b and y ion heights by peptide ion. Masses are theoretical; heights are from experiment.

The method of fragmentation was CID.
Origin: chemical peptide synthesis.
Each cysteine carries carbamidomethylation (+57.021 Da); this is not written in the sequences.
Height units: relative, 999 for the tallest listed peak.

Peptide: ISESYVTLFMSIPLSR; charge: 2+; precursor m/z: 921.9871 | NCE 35
262.1510	13	y_2
330.1660	14	b_3
375.2350	10	y_3
417.1980	41	b_4
472.2878	348	y_4
532.3021	40	y_9^2
580.2613	36	b_5
582.8259	58	y_10^2
585.3719	146	y_5
632.3601	22	y_11^2
672.4039	215	y_6
679.3297	76	b_6
757.4078	118	y_13^2
780.3774	127	b_7
803.4444	168	y_7
865.4451	273	y_15^2
893.4615	999	b_8
950.5128	214	y_8
1040.5299	81	b_9
1063.5969	71	y_9
1164.6445	214	y_10
1171.5704	112	b_10
1258.6024	83	b_11
1263.7130	105	y_11
1371.6865	105	b_12
1426.7762	23	y_12
1468.7393	23	b_13
1513.8083	32	y_13
1668.8553	43	b_15

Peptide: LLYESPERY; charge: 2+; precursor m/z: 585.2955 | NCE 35
182.0812	10	y_1
227.1754	277	b_2
282.6425	2	y_4^2
326.1585	4	y_5^2
338.1823	37	y_2
390.2387	126	b_3
467.2249	13	y_3
472.2114	354	y_7^2
494.7585	230	b_8^2
519.2813	252	b_4
528.7535	35	y_8^2
564.2776	465	y_4
606.3134	119	b_5
651.3097	626	y_5
703.3661	9	b_6
780.3522	358	y_6
832.4087	18	b_7
943.4156	999	y_7
988.5098	48	b_8
1056.4996	30	y_8

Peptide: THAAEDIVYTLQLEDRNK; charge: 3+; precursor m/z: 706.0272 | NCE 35
209.1321	3	y_3^2
239.1139	103	b_2
261.1557	4	y_2
266.6455	6	y_4^2
310.1510	48	b_3
313.1324	2	b_6^2
331.1668	1	y_5^2
381.1881	9	b_4
417.2568	72	y_3
419.2087	4	b_8^2
451.7382	2	y_7^2
508.2802	3	y_8^2
510.2307	17	b_5
532.2838	15	y_4
551.2642	2	b_10^2
558.8040	10	y_9^2
625.2576	12	b_6
640.3357	7	y_10^2
661.3264	23	y_5
671.8355	1	b_12^2
728.3776	3	b_13^2
738.3417	18	b_7
746.4119	20	y_12^2
774.4105	18	y_6
792.8989	5	b_14^2
803.9254	32	y_13^2
837.4101	48	b_8
850.4123	25	b_15^2
868.4467	82	y_14^2
902.4690	22	y_7
903.9653	261	y_15^2
928.4629	1	b_16^2
939.4838	999	y_16^2
985.4843	11	b_17^2
1000.4734	31	b_9
1015.5531	9	y_8
1101.5211	9	b_10
1116.6007	16	y_9
1214.6052	4	b_11
1279.6641	9	y_10
1342.6637	4	b_12
1584.7904	1	b_14
1699.8174	1	b_15

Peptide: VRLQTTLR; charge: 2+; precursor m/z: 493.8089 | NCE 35
175.1190	372	y_1
245.6528	2	y_4^2
249.1634	15	b_4^2
256.1768	168	b_2
288.2030	62	y_2
309.6821	12	y_5^2
350.2110	9	b_6^2
366.2242	16	y_6^2
369.2609	50	b_3
389.2507	124	y_3
406.7531	10	b_7^2
444.2747	118	y_7^2
490.2984	14	y_4
497.3195	44	b_4
598.3671	97	b_5
618.3569	310	y_5
699.4148	296	b_6
731.4410	999	y_6
812.4988	636	b_7
887.5421	1	y_7

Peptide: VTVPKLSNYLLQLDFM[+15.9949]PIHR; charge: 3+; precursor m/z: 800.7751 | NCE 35
261.6610	140	y_4^2
263.1734	20	b_5^2
300.1918	55	b_3
312.1779	174	y_2
335.1787	14	y_5^2
363.2314	31	b_7^2
397.2445	62	b_4
408.7129	224	y_6^2
425.2619	41	y_3
466.2263	79	y_7^2
501.7846	35	b_9^2
522.3147	839	y_4
522.7684	839	y_8^2
525.3395	139	b_5
558.3266	230	b_10^2
586.7977	165	y_9^2
614.8687	16	b_11^2
638.4236	170	b_6
643.3397	295	y_10^2
669.3501	258	y_5
678.8979	258	b_12^2
699.8818	186	y_11^2
725.4556	53	b_7
735.4399	184	b_13^2
781.4134	108	y_12^2
816.4185	372	y_6
838.4349	92	y_13^2
839.4985	152	b_8
881.9509	248	y_14^2
931.4454	738	y_7
940.0053	240	b_16^2
988.5317	187	b_17^2
1002.5404	270	y_16^2
1002.5618	270	b_9
1044.5295	427	y_8
1051.0668	999	y_17^2
1115.6459	318	b_10
1151.1249	7	y_19^2
1172.5881	316	y_9
1228.7300	213	b_11
1285.6721	125	y_10
1356.7886	82	b_12
1398.7562	31	y_11
1469.8727	11	b_13
1561.8196	7	y_12
1584.8995	74	b_14
1731.9680	12	b_15

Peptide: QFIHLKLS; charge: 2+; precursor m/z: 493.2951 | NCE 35
219.1339	233	y_2
276.1343	116	b_2
299.1896	74	y_5^2
347.2289	270	y_3
355.7316	97	y_6^2
384.2318	99	b_6^2
389.2183	118	b_3
440.7738	999	b_7^2
460.3130	287	y_4
526.2772	76	b_4
597.3719	313	y_5
639.3613	181	b_5
710.4559	327	y_6
767.4563	238	b_6
857.5244	13	y_7
880.5403	15	b_7

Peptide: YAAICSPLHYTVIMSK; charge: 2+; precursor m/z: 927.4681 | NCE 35
306.1448	152	b_3
365.1853	197	y_3
419.2289	62	b_4
478.2694	214	y_4
489.7575	23	y_8^2
507.2473	14	b_9^2
546.2995	8	y_9^2
577.3378	78	y_5
579.2595	51	b_5
588.7789	11	b_10^2
594.8259	76	y_10^2
638.3419	89	y_11^2
639.3028	22	b_11^2
666.2916	83	b_6
678.3855	162	y_6
688.8370	71	b_12^2
718.3572	370	y_12^2
745.3790	70	b_13^2
763.3444	29	b_7
774.8993	680	y_13^2
810.8993	999	b_14^2
841.4488	287	y_7
876.4284	39	b_8
978.5077	263	y_8
1013.4873	198	b_9
1091.5918	55	y_9
1176.5507	162	b_10
1188.6445	969	y_10
1275.6765	759	y_11
1277.5983	139	b_11
1376.6667	320	b_12
1435.7073	850	y_12
1489.7509	475	b_13
1548.7913	69	y_13
1619.8284	29	y_14
1620.7913	288	b_14
1690.8655	25	y_15
1707.8234	47	b_15

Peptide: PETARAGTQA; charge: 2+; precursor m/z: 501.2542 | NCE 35
218.1135	29	y_2
227.1026	346	b_2
278.1479	2	b_5^2
302.1641	16	y_6^2
313.6665	3	b_6^2
319.1612	21	y_3
328.1503	96	b_3
342.1772	16	b_7^2
376.1827	25	y_4
388.2065	12	y_8^2
392.7010	54	b_8^2
399.1874	43	b_4
447.2198	61	y_5
452.7278	20	y_9^2
456.7303	673	b_9^2
555.2885	159	b_5
603.3209	108	y_6
626.3256	110	b_6
674.3580	155	y_7
683.3471	76	b_7
775.4057	999	y_8
784.3948	103	b_8
904.4483	138	y_9
912.4534	5	b_9